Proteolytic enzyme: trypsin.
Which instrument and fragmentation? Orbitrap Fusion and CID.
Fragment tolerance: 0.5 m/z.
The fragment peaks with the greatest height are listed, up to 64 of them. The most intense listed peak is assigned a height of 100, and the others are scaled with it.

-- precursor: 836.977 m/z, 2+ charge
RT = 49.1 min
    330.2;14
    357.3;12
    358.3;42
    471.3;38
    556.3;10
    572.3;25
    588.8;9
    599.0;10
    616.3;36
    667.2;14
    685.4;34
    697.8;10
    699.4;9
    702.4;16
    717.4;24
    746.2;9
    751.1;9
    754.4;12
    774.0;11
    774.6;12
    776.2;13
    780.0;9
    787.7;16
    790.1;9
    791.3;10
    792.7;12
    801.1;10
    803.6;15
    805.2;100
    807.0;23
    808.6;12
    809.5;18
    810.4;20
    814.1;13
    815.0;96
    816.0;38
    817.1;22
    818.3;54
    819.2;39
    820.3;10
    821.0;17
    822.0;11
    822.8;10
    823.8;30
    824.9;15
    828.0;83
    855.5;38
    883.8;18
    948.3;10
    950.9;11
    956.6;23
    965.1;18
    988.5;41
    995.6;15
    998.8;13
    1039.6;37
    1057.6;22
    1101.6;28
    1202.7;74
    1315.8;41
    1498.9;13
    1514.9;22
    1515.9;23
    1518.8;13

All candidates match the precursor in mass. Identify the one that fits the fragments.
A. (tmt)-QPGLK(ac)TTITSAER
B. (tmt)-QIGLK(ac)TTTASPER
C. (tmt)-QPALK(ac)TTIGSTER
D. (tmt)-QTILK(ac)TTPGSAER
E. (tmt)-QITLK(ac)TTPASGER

Answer: E

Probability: 99%
Marked peaks:
  330.2 a1
  358.3 b1
  471.3 b2
  572.3 b3
  616.3 y6
  685.4 b4
  717.4 y7
  818.3 y8
  828.0 p-H2O^2
  855.5 b5
  956.6 b6
  988.5 y9
  1039.6 b7-H2O
  1057.6 b7
  1101.6 y10
  1202.7 y11
  1315.8 y12
  1498.9 b12